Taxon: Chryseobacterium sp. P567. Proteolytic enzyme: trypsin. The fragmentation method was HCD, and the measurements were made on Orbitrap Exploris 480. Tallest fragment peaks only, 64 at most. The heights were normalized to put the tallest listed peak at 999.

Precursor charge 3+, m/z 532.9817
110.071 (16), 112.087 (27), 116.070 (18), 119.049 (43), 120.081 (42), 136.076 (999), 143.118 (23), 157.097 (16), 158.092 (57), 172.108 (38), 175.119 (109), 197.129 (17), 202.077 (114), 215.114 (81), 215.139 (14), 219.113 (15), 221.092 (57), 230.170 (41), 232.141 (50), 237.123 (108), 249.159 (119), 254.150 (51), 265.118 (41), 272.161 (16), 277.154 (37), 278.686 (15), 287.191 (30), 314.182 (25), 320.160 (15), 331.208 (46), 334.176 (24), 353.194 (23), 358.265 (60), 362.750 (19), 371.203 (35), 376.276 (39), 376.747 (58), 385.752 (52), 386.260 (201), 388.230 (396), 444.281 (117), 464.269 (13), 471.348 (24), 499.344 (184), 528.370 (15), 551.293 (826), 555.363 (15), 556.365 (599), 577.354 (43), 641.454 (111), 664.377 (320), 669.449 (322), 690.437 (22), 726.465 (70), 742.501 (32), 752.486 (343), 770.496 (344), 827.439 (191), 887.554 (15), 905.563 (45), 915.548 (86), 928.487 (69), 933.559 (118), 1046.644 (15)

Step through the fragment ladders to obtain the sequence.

At charge 3+, a precursor m/z of 532.9817 gives a neutral mass of 1595.923 Da.

y series from the C-terminal end, starting value H2O + H+ (19.018):
y1 175.119: +156.101 = R
y2 232.141: +57.022 = G
y3 331.208: +99.067 = V
y4 388.230: +57.022 = G
y5 551.293: +163.063 = Y
y6 664.377: +113.084 = L/I
y7 827.439: +163.062 = Y
y8 928.487: +101.048 = T
What is left from the last y ion to MH+: 668.44 = unidentified residues

Beginning at a proton (1.007), read the b ions from the N-terminus:
b1 287.191: +286.184 = G with the terminal +229.16
b2 386.260: +99.069 = V
b3 499.344: +113.084 = L/I
b4 556.365: +57.021 = G
b5 669.449: +113.084 = L/I
b6 770.496: +101.047 = T
b7 933.559: +163.063 = Y
b8 1046.644: +113.085 = L/I

The peptide comes out as (+229.16)-GVIGLTYIYGVGR, calculated mass 1595.924 Da. These steps cannot tell L from I.

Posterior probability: 0.99
Matched peaks: 112.087 is imm. R-NH3, 136.076 is imm. Y, 157.097 is internal GV, 158.092 is y1-NH3, 175.119 is y1, 197.129 is internal LT-H2O, 215.114 is y2-NH3, 215.139 is internal LT, 221.092 is internal YG, 230.170 is whole tag, 232.141 is y2, 237.123 is internal TY-CO, 249.159 is internal YI-CO, 254.150 is internal GLT-H2O, 265.118 is internal TY, 272.161 is internal GLT, 277.154 is internal YI, 287.191 is b1, 314.182 is y3-NH3, 320.160 is internal YGV, 331.208 is y3, 334.176 is internal IYG, 358.265 is a2, 371.203 is y4-NH3, 386.260 is b2, 388.230 is y4, 471.348 is a3, 499.344 is b3, 528.370 is a4, 551.293 is y5, 556.365 is b4, 641.454 is a5, 664.377 is y6, 669.449 is b5, 742.501 is a6, 752.486 is b6-H2O, 770.496 is b6, 827.439 is y7, 905.563 is a7, 915.548 is b7-H2O, 928.487 is y8, 933.559 is b7, 1046.644 is b8